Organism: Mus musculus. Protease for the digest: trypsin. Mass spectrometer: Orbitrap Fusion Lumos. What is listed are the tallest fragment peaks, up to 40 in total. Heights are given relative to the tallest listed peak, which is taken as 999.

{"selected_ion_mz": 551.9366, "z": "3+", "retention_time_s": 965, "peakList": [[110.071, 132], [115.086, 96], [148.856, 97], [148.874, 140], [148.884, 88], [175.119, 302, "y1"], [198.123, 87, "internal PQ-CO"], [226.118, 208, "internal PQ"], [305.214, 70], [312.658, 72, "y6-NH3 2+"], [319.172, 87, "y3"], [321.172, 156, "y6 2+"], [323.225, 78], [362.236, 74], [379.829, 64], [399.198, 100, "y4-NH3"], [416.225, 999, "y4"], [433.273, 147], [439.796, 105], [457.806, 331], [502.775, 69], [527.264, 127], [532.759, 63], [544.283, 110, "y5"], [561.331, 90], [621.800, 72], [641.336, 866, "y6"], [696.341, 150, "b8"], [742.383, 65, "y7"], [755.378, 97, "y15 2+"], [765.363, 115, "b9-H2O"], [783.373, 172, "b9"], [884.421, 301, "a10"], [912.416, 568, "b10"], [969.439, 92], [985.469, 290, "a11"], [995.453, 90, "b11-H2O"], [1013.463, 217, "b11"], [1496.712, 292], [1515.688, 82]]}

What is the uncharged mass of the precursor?
Computed: 1652.788 Da. Method: (m/z − 1.00728) × 3.

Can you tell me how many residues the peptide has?
A total of 17 residues.

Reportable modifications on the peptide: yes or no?
No modification to report.

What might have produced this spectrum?
  SGGPRPSGSETPQPSGR (confident, 99%)